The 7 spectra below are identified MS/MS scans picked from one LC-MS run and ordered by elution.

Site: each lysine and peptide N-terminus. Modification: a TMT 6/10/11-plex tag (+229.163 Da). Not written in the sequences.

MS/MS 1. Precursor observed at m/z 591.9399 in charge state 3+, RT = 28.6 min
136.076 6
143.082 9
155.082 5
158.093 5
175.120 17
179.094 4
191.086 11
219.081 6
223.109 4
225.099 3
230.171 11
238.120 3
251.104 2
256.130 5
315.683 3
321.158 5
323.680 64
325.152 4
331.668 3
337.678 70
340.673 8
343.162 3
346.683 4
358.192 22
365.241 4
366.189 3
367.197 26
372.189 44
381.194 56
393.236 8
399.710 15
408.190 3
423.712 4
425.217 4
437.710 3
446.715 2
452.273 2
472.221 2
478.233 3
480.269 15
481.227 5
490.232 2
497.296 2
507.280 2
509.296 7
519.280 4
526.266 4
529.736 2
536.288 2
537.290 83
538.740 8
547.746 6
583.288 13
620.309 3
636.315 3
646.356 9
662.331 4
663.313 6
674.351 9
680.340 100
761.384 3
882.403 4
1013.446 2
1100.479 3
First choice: YSGHSMSDPGTSYR, confident, 99%
PTMs: only the fixed ones
Monoisotopic mass: 1772.7991 Da
Matched intensity: 77%
Bond coverage: 12 of 13
Peaks accounted for: {"680.340": "y6", "537.290": "b3", "337.678": "b4^2", "381.194": "b5^2", "372.189": "b5-H2O^2", "175.120": "y1", "480.269": "b2", "583.288": "y5", "191.086": "int SM-CO", "230.171": "whole tag", "646.356": "a4", "674.351": "b4", "393.236": "b1", "340.673": "y6^2", "538.740": "b8-H2O^2", "509.296": "a3", "547.746": "b8^2", "136.076": "imm Y", "663.313": "y6-NH3", "219.081": "int SM", "256.130": "int PGT", "158.093": "y1-NH3", "321.158": "y2-NH3", "155.082": "int PG", "481.227": "b7-H2O^2", "223.109": "int SY-CO", "662.331": "y6-H2O", "882.403": "y8", "526.266": "y4", "519.280": "b3-H2O", "425.217": "y3", "365.241": "a1", "238.120": "int PGT-H2O", "437.710": "b6-H2O^2", "343.162": "int PGTS", "331.668": "y6-H2O^2", "1100.479": "y10", "225.099": "int HS", "761.384": "b5", "408.190": "y3-NH3", "1013.446": "y9", "490.232": "b7^2", "452.273": "a2", "251.104": "int SY", "446.715": "b6^2"}

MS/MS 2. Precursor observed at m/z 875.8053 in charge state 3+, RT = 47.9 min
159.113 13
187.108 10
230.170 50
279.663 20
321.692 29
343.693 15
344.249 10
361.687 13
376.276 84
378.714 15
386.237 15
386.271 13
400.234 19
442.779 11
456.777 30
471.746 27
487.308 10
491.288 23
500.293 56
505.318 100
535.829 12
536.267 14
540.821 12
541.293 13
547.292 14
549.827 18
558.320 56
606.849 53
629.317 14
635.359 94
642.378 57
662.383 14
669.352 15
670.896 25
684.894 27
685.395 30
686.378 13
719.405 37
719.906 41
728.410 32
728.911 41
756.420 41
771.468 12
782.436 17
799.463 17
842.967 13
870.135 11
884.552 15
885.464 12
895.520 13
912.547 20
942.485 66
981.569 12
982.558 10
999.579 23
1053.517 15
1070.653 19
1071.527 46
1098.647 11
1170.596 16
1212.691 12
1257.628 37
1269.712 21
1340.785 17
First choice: RGDQLLSVNGVSVEGENHEK, confident, 99%
PTMs: only the fixed ones
Monoisotopic mass: 2624.3924 Da
Matched intensity: 91%
Bond coverage: 18 of 19
Peaks accounted for: {"505.318": "y2", "635.359": "b10^2", "376.276": "y1", "942.485": "y6", "642.378": "y3", "500.293": "b7^2", "558.320": "b3", "606.849": "b9^2", "230.170": "whole tag", "1071.527": "y7", "719.906": "b12-H2O^2+i", "728.911": "b12^2+i", "756.420": "y4", "719.405": "b12-H2O^2", "1257.628": "y9", "728.410": "b12^2", "685.395": "b11^2+i", "456.777": "b6^2", "321.692": "y3^2", "471.746": "y6^2", "684.894": "b11^2", "491.288": "b7-H2O^2", "999.579": "b7", "1269.712": "b10", "279.663": "b3^2", "912.547": "b6", "1070.653": "a8", "400.234": "b5^2", "549.827": "b8^2", "782.436": "b5-NH3", "799.463": "b5", "1170.596": "y8", "343.693": "b4^2", "669.352": "b4-NH3", "1053.517": "y7-H2O", "378.714": "y4^2", "884.552": "a6", "629.317": "y9^2", "536.267": "y7^2", "159.113": "int SV-CO", "686.378": "b4", "895.520": "b6-NH3", "386.271": "b1", "541.293": "b3-NH3", "771.468": "a5", "885.464": "y5", "1212.691": "b9", "540.821": "b8-H2O^2", "981.569": "b7-H2O", "1098.647": "b8", "870.135": "prec-NH3^3", "487.308": "y2-H2O", "187.108": "int SV", "982.558": "b7-NH3"}

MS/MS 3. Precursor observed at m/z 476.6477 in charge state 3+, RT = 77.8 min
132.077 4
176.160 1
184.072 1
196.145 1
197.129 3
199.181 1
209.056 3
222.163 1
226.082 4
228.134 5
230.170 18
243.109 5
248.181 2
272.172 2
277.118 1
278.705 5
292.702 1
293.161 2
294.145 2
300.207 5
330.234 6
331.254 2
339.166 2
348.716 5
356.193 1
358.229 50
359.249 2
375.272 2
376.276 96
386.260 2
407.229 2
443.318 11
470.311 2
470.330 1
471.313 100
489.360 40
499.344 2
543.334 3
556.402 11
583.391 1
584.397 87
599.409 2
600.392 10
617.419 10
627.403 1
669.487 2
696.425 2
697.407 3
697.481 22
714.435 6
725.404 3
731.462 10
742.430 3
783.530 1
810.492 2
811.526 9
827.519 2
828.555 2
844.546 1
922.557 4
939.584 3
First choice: QLIINQIK, confident, 99%
PTMs: only the fixed ones
Monoisotopic mass: 1426.9277 Da
Matched intensity: 87%
Bond coverage: 7 of 7
Peaks accounted for: {"471.313": "b2", "376.276": "y1", "584.397": "b3", "358.229": "b1", "489.360": "y2", "697.481": "b4", "230.170": "whole tag", "443.318": "a2", "556.402": "a3", "731.462": "y4", "600.392": "y3-NH3", "617.419": "y3", "811.526": "b5", "330.234": "a1", "714.435": "y4-NH3", "243.109": "int NQ", "228.134": "int IN", "922.557": "b6-NH3", "939.584": "b6", "359.249": "y1-NH3", "669.487": "a4", "827.519": "y5-NH3", "599.409": "y3-H2O", "844.546": "y5", "356.193": "int INQ", "783.530": "a5"}

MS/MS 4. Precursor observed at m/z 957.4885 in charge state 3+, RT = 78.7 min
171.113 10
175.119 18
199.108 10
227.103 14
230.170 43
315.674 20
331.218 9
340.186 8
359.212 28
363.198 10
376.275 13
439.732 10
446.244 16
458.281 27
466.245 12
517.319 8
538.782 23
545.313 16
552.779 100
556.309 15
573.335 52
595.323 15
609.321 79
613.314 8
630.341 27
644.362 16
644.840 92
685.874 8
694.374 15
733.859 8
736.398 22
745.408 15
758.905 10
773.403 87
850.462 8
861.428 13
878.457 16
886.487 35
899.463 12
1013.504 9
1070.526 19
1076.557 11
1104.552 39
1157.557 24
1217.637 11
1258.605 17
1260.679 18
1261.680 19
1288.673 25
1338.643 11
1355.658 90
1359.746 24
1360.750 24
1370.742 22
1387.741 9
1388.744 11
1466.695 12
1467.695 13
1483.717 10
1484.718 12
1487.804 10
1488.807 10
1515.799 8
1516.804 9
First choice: REDFTPELAVQPTSGNYYPITSR, confident, 99%
PTMs: only the fixed ones
Monoisotopic mass: 2869.4449 Da
Matched intensity: 74%
Bond coverage: 16 of 22
Peaks accounted for: {"552.779": "b7^2", "644.840": "b9^2", "1355.658": "y12", "609.321": "b8^2", "573.335": "y5", "230.170": "whole tag", "1104.552": "b7", "630.341": "b3", "1288.673": "b9", "1360.750": "a10+i", "1359.746": "a10", "1157.557": "y10", "736.398": "y6", "315.674": "b3^2", "1070.526": "y9", "1261.680": "a9+i", "1260.679": "a9", "175.119": "y1", "1258.605": "y11", "878.457": "b5", "556.309": "y5-NH3", "694.374": "b10^2", "227.103": "int PE", "861.428": "b5-NH3", "1467.695": "y13-NH3+i", "1466.695": "y13-NH3", "1484.718": "y13+i", "899.463": "y7", "1388.744": "b10+i", "1217.637": "b8", "1076.557": "a7", "1338.643": "y12-NH3", "363.198": "y3", "1483.717": "y13", "439.732": "b5^2", "1488.807": "a11+i", "1487.804": "a11", "171.113": "int AV", "199.108": "int TP", "1516.804": "b11+i", "1013.504": "y8", "1387.741": "b10", "340.186": "int PEL", "1515.799": "b11", "613.314": "b3-NH3", "850.462": "a5"}

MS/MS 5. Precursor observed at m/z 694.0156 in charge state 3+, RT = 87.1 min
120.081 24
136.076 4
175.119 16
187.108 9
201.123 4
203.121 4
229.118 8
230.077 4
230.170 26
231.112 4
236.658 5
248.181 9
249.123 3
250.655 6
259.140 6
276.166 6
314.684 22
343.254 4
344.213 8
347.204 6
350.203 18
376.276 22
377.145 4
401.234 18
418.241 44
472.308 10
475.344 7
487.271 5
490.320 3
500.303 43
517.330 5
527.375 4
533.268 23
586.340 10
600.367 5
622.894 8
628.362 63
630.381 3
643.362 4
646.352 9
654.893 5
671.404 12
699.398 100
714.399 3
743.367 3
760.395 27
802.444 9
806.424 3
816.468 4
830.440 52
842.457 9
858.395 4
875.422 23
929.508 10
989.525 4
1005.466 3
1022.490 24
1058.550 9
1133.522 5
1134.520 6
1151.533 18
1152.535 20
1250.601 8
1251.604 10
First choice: NGVQAMVEFDNLDAATR, confident, 99%
PTMs: only the fixed ones
Monoisotopic mass: 2079.0258 Da
Matched intensity: 78%
Bond coverage: 16 of 16
Peaks accounted for: {"699.398": "b5", "628.362": "b4", "830.440": "b6", "418.241": "y4", "500.303": "b3", "760.395": "y7", "230.170": "whole tag", "120.081": "imm F", "1022.490": "y9", "875.422": "y8", "533.268": "y5", "1152.535": "y10+i", "401.234": "b2", "1151.533": "y10", "175.119": "y1", "671.404": "a5", "1251.604": "y11+i", "929.508": "b7", "472.308": "a3", "646.352": "y6", "1058.550": "b8", "802.444": "a6", "229.118": "int VE", "344.213": "b1", "1250.601": "y11", "347.204": "y3", "276.166": "y2", "259.140": "y2-NH3", "1134.520": "y10-H2O+i", "1133.522": "y10-H2O", "600.367": "a4", "230.077": "int DN", "201.123": "int VE-CO", "377.145": "int FDN", "858.395": "y8-NH3", "1005.466": "y9-NH3", "743.367": "y7-NH3"}

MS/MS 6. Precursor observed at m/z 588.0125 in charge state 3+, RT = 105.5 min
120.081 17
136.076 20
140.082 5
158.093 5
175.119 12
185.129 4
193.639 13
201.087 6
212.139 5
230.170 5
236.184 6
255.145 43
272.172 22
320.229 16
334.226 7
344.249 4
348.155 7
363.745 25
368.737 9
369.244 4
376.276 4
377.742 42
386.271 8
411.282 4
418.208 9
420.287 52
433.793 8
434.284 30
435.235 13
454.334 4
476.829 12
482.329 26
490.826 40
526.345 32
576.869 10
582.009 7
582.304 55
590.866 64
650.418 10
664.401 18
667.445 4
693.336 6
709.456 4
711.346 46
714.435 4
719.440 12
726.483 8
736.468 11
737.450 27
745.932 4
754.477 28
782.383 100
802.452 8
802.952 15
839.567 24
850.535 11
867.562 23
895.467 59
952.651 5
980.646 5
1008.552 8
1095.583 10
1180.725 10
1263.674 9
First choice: RIPASILAEFYPR, confident, 99%
PTMs: only the fixed ones
Monoisotopic mass: 1761.0140 Da
Matched intensity: 82%
Bond coverage: 11 of 12
Peaks accounted for: {"782.383": "y6", "590.866": "b9^2", "895.467": "y7", "582.304": "y4", "711.346": "y5", "255.145": "y2-NH3", "377.742": "b5^2", "490.826": "b7^2", "526.345": "b8^2", "434.284": "b6^2", "754.477": "b5", "737.450": "b5-NH3", "482.329": "b2-NH3", "839.567": "a6", "867.562": "b6", "272.172": "y2", "136.076": "imm Y", "664.401": "b10^2", "120.081": "imm F", "435.235": "y3", "193.639": "b1^2", "175.119": "y1", "736.468": "b5-H2O", "850.535": "b6-NH3", "1095.583": "y9", "1180.725": "b9", "650.418": "b4-NH3", "368.737": "b5-H2O^2", "1263.674": "y11", "418.208": "y3-NH3", "386.271": "b1", "1008.552": "y8", "726.483": "a5", "334.226": "b4^2", "348.155": "int AEF", "582.009": "prec-H2O^3", "693.336": "y5-H2O", "201.087": "int AE", "230.170": "whole tag", "158.093": "y1-NH3", "952.651": "a7", "980.646": "b7", "745.932": "b11^2", "185.129": "int LA", "667.445": "b4"}

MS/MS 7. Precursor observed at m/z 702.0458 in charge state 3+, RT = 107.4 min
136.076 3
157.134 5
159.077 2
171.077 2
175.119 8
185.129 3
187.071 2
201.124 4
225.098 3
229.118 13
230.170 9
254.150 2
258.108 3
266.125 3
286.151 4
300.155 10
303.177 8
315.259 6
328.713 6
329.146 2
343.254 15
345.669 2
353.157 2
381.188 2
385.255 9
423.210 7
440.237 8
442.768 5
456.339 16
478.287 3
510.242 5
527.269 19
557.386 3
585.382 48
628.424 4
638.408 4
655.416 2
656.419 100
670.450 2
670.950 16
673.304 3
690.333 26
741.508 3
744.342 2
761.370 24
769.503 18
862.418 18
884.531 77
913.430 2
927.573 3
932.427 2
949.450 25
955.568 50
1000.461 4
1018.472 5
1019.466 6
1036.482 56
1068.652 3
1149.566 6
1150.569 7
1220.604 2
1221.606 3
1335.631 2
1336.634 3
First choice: IIEAIDAISSTAYSHQR, confident, 99%
PTMs: only the fixed ones
Monoisotopic mass: 2103.1163 Da
Matched intensity: 91%
Bond coverage: 16 of 16
Peaks accounted for: {"656.419": "b4", "884.531": "b6", "1036.482": "y9", "955.568": "b7", "585.382": "b3", "690.333": "y5", "949.450": "y8", "761.370": "y6", "527.269": "y4", "862.418": "y7", "769.503": "b5", "456.339": "b2", "343.254": "b1", "229.118": "int ID", "300.155": "int AID", "230.170": "whole tag", "175.119": "y1", "440.237": "y3", "303.177": "y2", "1150.569": "y10+i", "423.210": "y3-NH3", "1149.566": "y10", "315.259": "a1", "1018.472": "y9-H2O", "157.134": "int AI-CO", "510.242": "y4-NH3", "638.408": "b4-H2O", "628.424": "a4", "286.151": "y2-NH3", "201.124": "int IS", "185.129": "int AI", "225.098": "int SH", "1068.652": "b8", "1336.634": "y12+i", "557.386": "a3", "673.304": "y5-NH3", "266.125": "int HQ", "136.076": "imm Y", "927.573": "a7", "741.508": "a5", "1221.606": "y11+i", "345.669": "y5^2", "932.427": "y8-NH3", "381.188": "y6^2", "159.077": "int DA-CO", "744.342": "y6-NH3", "1220.604": "y11", "353.157": "int SHQ", "187.071": "int DA", "1335.631": "y12"}

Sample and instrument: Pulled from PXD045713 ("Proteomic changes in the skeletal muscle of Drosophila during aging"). The sample under study is from Drosophila melanogaster. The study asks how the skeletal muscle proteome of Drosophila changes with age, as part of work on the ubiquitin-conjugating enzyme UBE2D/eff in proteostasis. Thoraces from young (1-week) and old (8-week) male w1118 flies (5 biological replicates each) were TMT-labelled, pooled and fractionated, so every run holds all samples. Thoraces (50 per sample) homogenised in 8 M urea, LysC/trypsin digestion, TMT 10-plex labelling, pooled, basic pH reverse-phase fractionation, acidic pH C18 nanoLC-MS/MS on Orbitrap Fusion, data-dependent HCD. Sample details: run type: fraction series; strain: w1118; material: thorax (skeletal muscle), male; mixed conditions: age 1 week and 8 weeks; fraction: 12. Proteins were proteolysed with trypsin. Instrument used: Orbitrap Fusion. Fragmentation used: HCD.